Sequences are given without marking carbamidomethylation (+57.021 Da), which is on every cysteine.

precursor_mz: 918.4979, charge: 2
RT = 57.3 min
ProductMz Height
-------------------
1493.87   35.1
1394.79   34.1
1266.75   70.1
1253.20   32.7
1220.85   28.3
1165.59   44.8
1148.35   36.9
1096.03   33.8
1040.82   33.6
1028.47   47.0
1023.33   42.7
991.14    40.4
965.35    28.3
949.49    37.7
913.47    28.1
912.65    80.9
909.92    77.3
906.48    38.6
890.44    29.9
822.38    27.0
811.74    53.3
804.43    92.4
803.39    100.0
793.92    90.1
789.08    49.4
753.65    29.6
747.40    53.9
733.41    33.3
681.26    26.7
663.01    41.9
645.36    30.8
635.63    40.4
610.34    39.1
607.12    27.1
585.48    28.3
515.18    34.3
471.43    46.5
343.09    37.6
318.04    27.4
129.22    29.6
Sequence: LTQVQTSEKEFSGLLR
Match confidence: strong, 90%
Alternative assignments: -
Mods: none
Chemical formula: C80H134N22O27
Calculated monoisotopic mass: 1834.9789 Da
Peaks accounted for: 343.09 [b3], 747.40 [y13^2], 811.74 [y14^2], 822.38 [b15-H2O^2], 909.92 [precursor-H2O^2], 949.49 [y8], 1165.59 [y10], 1266.75 [y11], 1394.79 [y12], 1493.87 [y13]

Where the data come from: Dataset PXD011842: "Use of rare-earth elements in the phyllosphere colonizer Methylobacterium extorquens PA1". Sample species: Methylorubrum extorquens PA1. Sample conditions: strain: PA1; material: bacterial cells; setting: in planta (Arabidopsis thaliana phyllosphere). Proteins were digested with trypsin. MS instrument: Orbitrap Fusion | fragmentation: HCD. Fragments were measured at unit resolution, so match them within 0.5 m/z.